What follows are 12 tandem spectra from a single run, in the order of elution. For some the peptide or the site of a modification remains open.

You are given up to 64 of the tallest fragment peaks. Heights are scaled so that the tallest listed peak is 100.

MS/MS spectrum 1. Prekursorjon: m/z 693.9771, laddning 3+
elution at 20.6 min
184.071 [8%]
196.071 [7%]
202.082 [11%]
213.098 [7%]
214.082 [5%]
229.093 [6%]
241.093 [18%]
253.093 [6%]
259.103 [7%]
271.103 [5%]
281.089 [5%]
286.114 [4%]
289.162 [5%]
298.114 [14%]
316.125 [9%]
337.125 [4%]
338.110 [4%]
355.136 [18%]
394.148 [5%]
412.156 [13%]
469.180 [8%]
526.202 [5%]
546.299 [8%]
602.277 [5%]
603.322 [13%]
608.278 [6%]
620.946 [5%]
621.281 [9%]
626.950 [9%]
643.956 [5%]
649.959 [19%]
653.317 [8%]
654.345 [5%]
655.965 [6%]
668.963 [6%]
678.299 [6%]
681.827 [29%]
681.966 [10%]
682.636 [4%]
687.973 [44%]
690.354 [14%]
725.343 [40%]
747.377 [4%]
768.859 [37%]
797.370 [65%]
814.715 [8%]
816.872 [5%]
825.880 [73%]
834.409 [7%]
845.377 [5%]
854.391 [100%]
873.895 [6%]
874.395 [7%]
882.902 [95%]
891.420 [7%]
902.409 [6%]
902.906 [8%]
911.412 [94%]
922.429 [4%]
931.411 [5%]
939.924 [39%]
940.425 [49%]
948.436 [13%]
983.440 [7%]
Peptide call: no peptide assigned

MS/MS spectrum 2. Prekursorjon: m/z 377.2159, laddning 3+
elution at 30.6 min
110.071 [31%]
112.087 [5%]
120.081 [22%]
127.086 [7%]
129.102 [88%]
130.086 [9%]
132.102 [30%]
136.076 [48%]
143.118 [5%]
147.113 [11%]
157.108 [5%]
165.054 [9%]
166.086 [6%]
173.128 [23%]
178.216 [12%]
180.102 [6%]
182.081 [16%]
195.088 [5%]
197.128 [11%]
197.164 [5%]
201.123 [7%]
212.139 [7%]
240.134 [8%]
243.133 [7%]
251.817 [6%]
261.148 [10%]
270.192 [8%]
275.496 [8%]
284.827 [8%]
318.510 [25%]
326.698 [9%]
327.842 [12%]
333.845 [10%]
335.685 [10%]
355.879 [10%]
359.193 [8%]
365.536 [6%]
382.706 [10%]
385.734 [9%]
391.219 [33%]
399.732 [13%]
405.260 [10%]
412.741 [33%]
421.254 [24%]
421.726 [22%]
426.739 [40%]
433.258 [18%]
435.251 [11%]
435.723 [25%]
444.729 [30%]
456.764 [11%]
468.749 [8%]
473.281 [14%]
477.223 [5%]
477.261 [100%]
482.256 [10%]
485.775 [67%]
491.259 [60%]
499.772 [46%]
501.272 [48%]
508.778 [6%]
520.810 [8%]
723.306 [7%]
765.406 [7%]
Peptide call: KLRDREAEL
Confidence: 95%
Modifications: none
Elemental formula: C47H84N16O16
Monoisotopic mass: 1128.6251 Da
Precursor mass error: +0.7 ppm
Organism: Homo sapiens
Order not fixed by the main ion series: R3-E6
Ion assignments:
112.09: imm. R-NH3
132.10: y1+
243.13: y2-H2O+
261.15: y2+
326.70: b5-NH3++
391.22: b6-NH3++
399.73: b6++
426.74: b7-NH3++
435.25: b7++
435.72: y7-H2O++
444.73: y7++
491.26: b8-NH3++
499.77: b8++
501.27: y8++

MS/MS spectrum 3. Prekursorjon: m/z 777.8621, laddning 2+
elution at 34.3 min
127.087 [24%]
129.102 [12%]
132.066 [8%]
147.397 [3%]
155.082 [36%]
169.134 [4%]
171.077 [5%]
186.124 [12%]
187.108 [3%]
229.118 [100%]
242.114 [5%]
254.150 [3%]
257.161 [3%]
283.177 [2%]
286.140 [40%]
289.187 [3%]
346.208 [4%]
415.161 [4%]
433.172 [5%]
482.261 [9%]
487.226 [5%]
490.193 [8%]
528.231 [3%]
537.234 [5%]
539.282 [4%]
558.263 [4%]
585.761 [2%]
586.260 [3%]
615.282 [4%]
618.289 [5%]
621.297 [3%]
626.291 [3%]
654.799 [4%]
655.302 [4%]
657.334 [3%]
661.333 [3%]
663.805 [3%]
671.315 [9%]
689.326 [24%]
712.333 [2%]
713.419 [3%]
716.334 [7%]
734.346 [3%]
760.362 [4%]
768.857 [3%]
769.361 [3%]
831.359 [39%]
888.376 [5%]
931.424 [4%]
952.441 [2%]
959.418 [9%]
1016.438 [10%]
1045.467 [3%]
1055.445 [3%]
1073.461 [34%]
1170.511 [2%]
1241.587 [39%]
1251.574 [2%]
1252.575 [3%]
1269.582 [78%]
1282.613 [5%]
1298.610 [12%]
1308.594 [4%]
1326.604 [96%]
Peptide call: EVGVPGNHASCLSTPS
Confidence: 60%
Ion assignments:
127.09: internal-PG-CO
155.08: internal-PG
229.12: b2+
254.15: internal-GVP
286.14: b3+
482.26: b5+
528.23: y11-H2O++
537.23: y11++
539.28: b6+
585.76: y12++
586.26: y12++ M+1
626.29: b13++
654.80: y14-H2O++
655.30: y14-NH3++
663.81: y14++
716.33: b15-H2O++
768.86: precursor-H2O++
769.36: precursor-H2O++ M+1
931.42: b10-NH3+
1016.44: y10+
1055.45: y11-H2O+
1073.46: y11+
1170.51: y12+
1251.57: b13+
1252.58: y13-NH3+
1269.58: y13+
1308.59: y14-H2O+
1326.60: y14+

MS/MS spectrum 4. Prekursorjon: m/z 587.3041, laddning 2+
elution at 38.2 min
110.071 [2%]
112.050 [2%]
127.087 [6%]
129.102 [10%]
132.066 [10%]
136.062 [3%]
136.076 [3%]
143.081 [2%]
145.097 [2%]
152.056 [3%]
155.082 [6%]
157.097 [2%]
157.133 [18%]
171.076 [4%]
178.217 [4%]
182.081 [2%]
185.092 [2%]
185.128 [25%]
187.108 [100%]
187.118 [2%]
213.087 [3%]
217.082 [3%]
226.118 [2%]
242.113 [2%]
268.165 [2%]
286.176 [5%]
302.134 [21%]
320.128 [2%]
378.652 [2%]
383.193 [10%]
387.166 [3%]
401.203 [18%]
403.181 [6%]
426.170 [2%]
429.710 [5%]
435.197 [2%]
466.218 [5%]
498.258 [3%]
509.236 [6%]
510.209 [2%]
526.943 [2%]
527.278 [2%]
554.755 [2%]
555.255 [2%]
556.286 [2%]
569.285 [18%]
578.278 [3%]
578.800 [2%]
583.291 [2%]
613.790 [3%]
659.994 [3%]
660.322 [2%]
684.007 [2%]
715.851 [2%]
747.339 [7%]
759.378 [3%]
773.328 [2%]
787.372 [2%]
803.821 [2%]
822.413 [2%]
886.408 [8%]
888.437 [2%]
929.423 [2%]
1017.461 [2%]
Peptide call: no peptide assigned

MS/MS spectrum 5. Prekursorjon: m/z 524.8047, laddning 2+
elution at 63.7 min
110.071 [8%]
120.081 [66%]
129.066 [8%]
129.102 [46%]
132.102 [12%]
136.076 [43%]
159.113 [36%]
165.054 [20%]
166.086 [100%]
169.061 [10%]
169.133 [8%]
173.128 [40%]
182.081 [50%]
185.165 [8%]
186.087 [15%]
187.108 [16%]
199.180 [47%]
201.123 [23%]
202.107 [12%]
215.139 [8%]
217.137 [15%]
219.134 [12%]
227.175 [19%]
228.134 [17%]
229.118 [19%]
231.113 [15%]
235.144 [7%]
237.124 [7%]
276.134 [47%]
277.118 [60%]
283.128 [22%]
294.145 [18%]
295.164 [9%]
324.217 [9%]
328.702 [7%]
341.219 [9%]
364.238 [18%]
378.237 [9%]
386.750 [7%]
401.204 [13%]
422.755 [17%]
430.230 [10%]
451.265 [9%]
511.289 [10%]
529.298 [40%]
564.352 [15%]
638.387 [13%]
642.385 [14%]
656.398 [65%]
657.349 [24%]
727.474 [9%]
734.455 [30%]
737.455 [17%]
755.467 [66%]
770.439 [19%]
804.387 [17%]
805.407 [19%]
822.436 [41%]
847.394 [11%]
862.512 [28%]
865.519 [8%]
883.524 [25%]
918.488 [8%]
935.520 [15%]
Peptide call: ILKATEVQF
Confidence: 90%
Modifications: none
Elemental formula: C49H81N11O14
Monoisotopic mass: 1047.5964 Da
Precursor mass error: -1.5 ppm
Order not fixed by the main ion series: K3-E6
Ion assignments:
120.08: imm. F
166.09: y1+
199.18: a2+
201.12: internal-EV-CO
227.18: b2+
228.13: internal-VQ
229.12: internal-EV
276.13: y2-H2O+
277.12: y2-NH3+
294.15: y2+
328.70: b6++
378.24: b7++
401.20: internal-ATEV
430.23: internal-KATE
638.39: b6-H2O+
656.40: b6+
727.47: a7+
737.46: b7-H2O+
755.47: b7+
805.41: y7-NH3+
822.44: y7+
865.52: b8-H2O+
883.52: b8+
918.49: y8-NH3+
935.52: y8+
Apparently also in the isolation window: SVQGIIIYR, charge 2, m/z 524.81; its peaks: b2+ 187.11, y3+ 451.27, y4+ 564.35, y6+ 734.46, y7+ 862.51

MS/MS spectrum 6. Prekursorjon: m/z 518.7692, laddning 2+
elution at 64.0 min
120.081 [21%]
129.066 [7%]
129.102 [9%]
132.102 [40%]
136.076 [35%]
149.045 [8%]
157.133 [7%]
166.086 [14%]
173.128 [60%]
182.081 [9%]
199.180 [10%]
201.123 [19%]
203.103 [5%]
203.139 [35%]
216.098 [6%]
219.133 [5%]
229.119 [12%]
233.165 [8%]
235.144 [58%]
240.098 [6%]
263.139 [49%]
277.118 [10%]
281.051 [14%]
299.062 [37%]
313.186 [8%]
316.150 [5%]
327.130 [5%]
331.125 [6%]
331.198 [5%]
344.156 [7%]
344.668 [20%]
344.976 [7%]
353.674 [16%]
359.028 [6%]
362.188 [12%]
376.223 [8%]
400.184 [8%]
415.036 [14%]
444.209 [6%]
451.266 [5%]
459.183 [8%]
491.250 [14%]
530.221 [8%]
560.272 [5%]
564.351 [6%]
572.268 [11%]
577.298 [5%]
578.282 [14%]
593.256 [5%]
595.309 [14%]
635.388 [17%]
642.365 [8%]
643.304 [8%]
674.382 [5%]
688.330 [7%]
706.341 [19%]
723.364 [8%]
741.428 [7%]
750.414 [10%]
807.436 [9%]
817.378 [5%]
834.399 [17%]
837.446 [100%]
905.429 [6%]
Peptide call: YVIDSQQAL
Confidence: 99%
Modifications: none
Elemental formula: C46H73N11O16
Monoisotopic mass: 1035.5237 Da
Precursor mass error: +0.2 ppm
Organism: Homo sapiens
Order not fixed by the main ion series: Y1-V2
Ion assignments:
132.10: y1+
136.08: imm. Y
203.14: y2+
235.14: a2+
263.14: b2+
313.19: y3-H2O+
316.15: internal-IDS
331.13: internal-DSQ
331.20: y3+
344.16: internal-SQQ
376.22: b3+
444.21: internal-IDSQ
459.18: internal-DSQQ
491.25: b4+
560.27: b5-H2O+
578.28: b5+
643.30: y6-H2O+
688.33: b6-H2O+
706.34: b6+
817.38: b7-NH3+
834.40: b7+
905.43: b8+
Apparently also in the isolation window: TVSDAILRY, charge 2, m/z 519.29; its peaks: y1+ 182.08, b2+ 201.12, y3+ 451.27, y4+ 564.35, y5+ 635.39, y6+ 750.41, y7+ 837.45

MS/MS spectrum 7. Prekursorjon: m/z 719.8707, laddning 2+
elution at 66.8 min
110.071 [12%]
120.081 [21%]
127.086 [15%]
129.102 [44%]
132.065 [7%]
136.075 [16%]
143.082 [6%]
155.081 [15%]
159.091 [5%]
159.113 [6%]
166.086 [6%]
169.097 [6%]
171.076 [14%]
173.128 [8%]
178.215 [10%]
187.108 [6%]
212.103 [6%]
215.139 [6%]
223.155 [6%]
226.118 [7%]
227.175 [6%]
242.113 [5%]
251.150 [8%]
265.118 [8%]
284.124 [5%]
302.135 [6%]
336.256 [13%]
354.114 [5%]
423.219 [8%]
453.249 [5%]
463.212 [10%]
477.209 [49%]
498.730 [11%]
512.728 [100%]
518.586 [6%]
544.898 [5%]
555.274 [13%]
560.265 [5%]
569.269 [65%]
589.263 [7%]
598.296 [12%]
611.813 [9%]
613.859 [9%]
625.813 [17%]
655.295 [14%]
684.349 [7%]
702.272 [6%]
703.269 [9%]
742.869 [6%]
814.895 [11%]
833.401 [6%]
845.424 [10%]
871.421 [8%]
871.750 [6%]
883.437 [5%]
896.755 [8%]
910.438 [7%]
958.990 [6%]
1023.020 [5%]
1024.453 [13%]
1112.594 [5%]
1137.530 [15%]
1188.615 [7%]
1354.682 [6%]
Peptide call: no confident match

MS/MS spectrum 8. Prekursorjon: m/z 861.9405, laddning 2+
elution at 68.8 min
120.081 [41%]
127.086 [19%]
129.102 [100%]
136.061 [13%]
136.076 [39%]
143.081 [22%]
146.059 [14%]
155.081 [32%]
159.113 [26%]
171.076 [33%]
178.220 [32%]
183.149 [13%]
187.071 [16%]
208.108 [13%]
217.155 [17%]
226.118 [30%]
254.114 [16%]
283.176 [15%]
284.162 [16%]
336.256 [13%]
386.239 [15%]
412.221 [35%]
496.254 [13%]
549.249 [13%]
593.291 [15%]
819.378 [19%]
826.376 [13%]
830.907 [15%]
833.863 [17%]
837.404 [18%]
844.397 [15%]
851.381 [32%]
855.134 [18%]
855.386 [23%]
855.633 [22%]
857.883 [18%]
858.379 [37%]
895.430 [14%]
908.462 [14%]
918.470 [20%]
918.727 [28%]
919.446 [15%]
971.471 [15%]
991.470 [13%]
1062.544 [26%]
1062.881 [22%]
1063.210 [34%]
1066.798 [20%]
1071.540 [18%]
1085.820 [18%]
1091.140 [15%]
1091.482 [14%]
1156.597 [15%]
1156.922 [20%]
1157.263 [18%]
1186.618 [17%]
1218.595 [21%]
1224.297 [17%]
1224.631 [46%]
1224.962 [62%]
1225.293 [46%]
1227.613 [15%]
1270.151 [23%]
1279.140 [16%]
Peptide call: no peptide assigned

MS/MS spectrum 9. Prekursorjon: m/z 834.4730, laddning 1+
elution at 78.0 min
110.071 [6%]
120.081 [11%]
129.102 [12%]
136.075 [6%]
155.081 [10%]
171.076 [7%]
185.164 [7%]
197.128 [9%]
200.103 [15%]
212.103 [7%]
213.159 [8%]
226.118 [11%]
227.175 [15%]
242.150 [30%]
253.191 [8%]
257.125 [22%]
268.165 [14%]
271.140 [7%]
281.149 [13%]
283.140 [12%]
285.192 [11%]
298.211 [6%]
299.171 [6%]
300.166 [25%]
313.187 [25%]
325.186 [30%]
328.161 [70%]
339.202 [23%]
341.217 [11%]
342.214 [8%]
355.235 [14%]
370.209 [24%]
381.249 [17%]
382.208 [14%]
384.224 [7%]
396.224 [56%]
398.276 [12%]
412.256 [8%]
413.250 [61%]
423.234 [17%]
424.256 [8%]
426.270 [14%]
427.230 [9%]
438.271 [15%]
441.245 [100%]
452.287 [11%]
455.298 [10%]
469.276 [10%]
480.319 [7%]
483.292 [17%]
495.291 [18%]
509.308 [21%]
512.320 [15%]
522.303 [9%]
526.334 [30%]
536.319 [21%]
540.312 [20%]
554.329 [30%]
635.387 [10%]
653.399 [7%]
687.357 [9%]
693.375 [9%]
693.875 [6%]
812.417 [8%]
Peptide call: GAAGALLVY
Confidence: 95%
Modifications: none
Elemental formula: C39H63N9O11
Monoisotopic mass: 833.4647 Da
Precursor mass error: +1.2 ppm
Order not fixed by the main ion series: G1-A3
Ion assignments:
136.08: imm. Y
200.10: b3+
242.15: internal-GAL
257.13: b4+
271.14: internal-AAGA
281.15: y2+
298.21: internal-ALL
300.17: a5+
313.19: internal-AGAL
328.16: b5+
355.24: internal-GALL
413.25: a6+
423.23: b6-H2O+
441.25: b6+
526.33: a7+
536.32: b7-H2O+
554.33: b7+
653.40: b8+

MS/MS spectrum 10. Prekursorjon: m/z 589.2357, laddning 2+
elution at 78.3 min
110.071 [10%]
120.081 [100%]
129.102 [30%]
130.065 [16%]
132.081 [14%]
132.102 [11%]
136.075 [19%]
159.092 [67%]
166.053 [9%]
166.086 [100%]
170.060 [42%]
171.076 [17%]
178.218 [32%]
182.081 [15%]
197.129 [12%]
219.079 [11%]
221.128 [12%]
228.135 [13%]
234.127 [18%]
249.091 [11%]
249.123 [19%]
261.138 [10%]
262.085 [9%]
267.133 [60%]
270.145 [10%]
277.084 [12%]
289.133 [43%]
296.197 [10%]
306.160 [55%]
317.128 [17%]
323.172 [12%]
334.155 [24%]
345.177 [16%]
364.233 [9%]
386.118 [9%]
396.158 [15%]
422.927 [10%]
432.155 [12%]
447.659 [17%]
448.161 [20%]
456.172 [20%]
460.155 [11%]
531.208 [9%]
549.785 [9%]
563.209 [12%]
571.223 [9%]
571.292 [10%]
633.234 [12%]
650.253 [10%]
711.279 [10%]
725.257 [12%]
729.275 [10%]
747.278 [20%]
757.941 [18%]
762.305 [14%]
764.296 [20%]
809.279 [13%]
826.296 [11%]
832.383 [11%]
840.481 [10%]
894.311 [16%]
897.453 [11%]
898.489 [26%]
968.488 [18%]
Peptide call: WFDNSNM[Oxidation]TF
Confidence: 99%
Modifications: oxidation on M7
Elemental formula: C53H68N12O17S
Monoisotopic mass: 1176.4546 Da
Precursor mass error: +1.9 ppm
Organism: Homo sapiens
Order not fixed by the main ion series: W1-F2, N4-S5
Ion assignments:
120.08: imm. F
159.09: imm. W
166.09: y1+
249.09: internal-M[Oxidation]T
249.12: y2-H2O+
262.09: internal-NM[Oxidation]
267.13: y2+
306.16: a2+
334.16: b2+
396.16: y3-H2O+
633.23: b5-NH3+
650.25: b5+
711.28: y6-H2O+
729.28: y6+
747.28: b6-NH3+
764.30: b6+
826.30: y7-H2O+
894.31: b7-NH3+

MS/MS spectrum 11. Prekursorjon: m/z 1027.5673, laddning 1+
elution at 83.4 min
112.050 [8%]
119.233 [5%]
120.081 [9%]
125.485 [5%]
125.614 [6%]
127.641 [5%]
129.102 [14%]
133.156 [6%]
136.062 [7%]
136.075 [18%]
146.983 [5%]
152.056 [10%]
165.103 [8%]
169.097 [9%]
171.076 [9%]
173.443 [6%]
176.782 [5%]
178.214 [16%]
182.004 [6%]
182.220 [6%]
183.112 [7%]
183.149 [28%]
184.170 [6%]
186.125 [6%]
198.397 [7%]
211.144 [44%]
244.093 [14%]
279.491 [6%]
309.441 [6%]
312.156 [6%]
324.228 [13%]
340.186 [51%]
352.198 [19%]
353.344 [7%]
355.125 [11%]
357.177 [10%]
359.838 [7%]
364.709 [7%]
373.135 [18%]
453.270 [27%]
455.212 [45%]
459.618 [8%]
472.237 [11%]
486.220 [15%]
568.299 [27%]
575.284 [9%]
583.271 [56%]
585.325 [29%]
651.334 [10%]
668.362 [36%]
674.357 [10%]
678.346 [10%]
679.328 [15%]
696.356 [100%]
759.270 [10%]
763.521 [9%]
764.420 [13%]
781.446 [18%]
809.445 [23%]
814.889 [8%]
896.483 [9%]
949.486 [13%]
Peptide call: LPIEDQISL
Confidence: 90%
Modifications: none
Elemental formula: C46H78N10O16
Monoisotopic mass: 1026.5597 Da
Precursor mass error: +0.3 ppm
Order not fixed by the main ion series: L1-P2
Ion assignments:
183.15: a2+
211.14: b2+
324.23: b3+
340.19: internal-PIE
355.13: internal-EDQ-H2O
357.18: internal-DQI
373.14: internal-EDQ
453.27: b4+
455.21: internal-PIED
486.22: internal-IEDQ
568.30: b5+
583.27: internal-PIEDQ
668.36: a6+
678.35: b6-H2O+
679.33: b6-NH3+
696.36: b6+
781.45: a7+
809.45: b7+
896.48: b8+

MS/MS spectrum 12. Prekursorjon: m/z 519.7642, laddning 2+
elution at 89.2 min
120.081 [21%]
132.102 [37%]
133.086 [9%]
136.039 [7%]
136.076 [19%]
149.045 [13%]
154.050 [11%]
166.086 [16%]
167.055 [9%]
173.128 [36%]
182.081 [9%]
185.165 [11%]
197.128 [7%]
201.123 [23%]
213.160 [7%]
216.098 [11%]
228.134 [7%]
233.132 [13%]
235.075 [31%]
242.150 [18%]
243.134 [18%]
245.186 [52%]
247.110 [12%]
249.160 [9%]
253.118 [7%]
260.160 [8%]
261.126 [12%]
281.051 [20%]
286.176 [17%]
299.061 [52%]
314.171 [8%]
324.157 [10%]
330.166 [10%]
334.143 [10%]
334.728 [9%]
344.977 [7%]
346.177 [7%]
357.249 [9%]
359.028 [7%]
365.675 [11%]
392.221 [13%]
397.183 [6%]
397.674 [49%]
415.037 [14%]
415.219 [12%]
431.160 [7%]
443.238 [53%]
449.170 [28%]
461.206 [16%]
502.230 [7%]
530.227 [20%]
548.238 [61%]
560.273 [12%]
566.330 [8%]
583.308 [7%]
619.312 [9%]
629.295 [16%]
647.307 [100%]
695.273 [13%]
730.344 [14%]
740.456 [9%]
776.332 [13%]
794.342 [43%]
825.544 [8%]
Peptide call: TVSMLDM[Oxidation]LL
Confidence: 85%
Modifications: oxidation on M7
Elemental formula: C44H79N9O15S2
Monoisotopic mass: 1037.5137 Da
Precursor mass error: +0.1 ppm
Organism: Homo sapiens
Order not fixed by the main ion series: T1-V2, S3-D6
Ion assignments:
132.10: y1+
173.13: a2+
201.12: b2+
245.19: y2+
260.16: a3+
392.22: y3+
619.31: a6+
629.30: b6-H2O+
647.31: b6+
730.34: b7-CH4SO+
776.33: b7-H2O+
794.34: b7+

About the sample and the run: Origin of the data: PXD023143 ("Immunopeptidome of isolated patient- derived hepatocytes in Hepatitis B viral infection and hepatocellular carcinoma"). This one is from Homo sapiens. The sample: extract: HLA-I bound peptides (immunoprecipitation). Data were acquired on peptides that had not been treated with a protease. Peptides were fragmented with HCD and the spectra were recorded on Orbitrap Fusion Lumos.